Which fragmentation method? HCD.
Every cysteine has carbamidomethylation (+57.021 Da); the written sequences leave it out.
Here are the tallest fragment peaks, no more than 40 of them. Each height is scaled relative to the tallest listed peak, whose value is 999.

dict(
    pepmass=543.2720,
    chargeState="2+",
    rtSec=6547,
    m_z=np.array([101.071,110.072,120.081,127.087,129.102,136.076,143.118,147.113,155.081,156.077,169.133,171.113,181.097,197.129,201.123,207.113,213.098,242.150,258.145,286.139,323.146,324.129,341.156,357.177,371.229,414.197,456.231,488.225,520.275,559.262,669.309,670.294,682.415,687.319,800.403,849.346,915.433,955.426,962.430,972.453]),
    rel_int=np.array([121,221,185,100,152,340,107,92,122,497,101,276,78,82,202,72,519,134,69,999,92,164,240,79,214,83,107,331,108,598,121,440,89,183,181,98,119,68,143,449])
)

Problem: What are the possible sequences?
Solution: IGDLQAFQGH [very high]

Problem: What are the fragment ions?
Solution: 101.071 immonium Q, 110.072 immonium H, 120.081 immonium F, 143.118 a2, 156.077 y1, 171.113 b2, 213.098 y2, 242.150 internal LQ, 258.145 a3, 286.139 b3, 323.146 y3-H2O, 324.129 y3-NH3, 341.156 y3, 357.177 internal DLQ, 414.197 internal GDLQ, 488.225 y4, 559.262 y5, 670.294 y6-NH3, 687.319 y6, 800.403 y7, 915.433 y8, 955.426 y9-NH3, 972.453 y9

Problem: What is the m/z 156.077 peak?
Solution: Ion y1 is the peak at m/z 156.077: the last residue (H), charge 1+.